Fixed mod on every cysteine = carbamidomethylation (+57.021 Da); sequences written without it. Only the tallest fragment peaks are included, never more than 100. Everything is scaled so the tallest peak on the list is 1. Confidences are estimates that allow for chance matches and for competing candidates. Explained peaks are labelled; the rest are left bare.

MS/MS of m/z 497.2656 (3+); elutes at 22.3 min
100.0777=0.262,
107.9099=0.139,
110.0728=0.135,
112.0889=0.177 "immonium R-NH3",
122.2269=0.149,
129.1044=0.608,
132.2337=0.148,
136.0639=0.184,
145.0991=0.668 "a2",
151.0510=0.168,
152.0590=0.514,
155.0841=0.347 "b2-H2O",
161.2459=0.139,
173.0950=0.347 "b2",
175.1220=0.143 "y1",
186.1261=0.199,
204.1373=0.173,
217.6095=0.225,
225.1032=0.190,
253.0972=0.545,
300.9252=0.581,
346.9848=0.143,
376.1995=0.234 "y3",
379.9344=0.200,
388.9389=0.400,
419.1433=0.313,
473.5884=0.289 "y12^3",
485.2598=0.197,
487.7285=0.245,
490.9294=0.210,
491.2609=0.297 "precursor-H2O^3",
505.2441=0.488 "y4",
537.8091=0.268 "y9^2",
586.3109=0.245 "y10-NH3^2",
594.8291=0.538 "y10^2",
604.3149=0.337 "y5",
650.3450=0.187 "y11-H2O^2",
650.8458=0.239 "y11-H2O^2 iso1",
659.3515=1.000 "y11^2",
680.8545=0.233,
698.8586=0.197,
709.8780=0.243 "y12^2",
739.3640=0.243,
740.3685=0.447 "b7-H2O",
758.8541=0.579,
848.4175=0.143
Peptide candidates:
1. ATENVKDKVESNR (99%)
Error: +14.6 ppm; Matched intensity: 47%; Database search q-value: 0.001

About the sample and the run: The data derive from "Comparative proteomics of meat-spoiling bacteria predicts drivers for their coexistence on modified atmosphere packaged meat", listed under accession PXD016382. Proteins were cut into peptides with trypsin. Setup: Q Exactive HF-X, HCD.